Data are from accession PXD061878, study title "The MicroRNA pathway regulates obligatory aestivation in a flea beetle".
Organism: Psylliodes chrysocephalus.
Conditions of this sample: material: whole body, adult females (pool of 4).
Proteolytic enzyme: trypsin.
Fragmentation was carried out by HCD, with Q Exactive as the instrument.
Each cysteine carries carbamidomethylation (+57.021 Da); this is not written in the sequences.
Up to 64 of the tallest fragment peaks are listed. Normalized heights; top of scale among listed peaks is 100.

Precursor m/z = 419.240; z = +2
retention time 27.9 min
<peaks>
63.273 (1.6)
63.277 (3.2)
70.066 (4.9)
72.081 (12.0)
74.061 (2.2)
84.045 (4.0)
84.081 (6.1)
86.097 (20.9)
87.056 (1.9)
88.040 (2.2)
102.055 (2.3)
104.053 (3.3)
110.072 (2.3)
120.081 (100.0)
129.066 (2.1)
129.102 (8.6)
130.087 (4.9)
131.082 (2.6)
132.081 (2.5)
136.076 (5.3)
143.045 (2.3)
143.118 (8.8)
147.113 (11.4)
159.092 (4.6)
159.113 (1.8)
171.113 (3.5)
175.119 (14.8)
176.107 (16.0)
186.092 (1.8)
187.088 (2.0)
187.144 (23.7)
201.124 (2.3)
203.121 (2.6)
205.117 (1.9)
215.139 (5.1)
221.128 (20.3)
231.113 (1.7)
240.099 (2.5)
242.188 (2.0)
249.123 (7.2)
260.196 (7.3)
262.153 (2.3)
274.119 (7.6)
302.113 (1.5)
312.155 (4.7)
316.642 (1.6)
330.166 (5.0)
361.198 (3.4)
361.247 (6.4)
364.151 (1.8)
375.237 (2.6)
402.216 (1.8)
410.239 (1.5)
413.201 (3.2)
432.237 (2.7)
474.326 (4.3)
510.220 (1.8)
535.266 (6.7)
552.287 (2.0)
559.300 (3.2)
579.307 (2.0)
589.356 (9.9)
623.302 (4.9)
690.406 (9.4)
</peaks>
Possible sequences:
1. FTDITIK (0.99)
Modifications: none; Formula: C39H64N8O12; Share of listed intensity explained: 62%; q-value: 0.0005; From protein: 4-alpha-glucanotransferase (PSYICH_LOCUS3778, A0A9P0G975)
Fragment matches: 147.113 y1+, 260.196 y2+, 361.247 y3+, 474.326 y4+, 589.356 y5+, 690.406 y6+, 249.123 b2+, 364.151 b3+, 129.102 y1-H2O+, 130.087 y1-NH3+, 242.188 y2-H2O+, 231.113 b2-H2O+, 221.128 a2+, 410.239 p-H2O++, 187.144 internal IT-CO, 215.139 internal IT, 312.155 internal TDI-H2O, 330.166 internal TDI, 74.061 T immonium, 84.081 K-NH3 immonium, 86.097 L/I immonium, 88.040 D immonium, 120.081 F immonium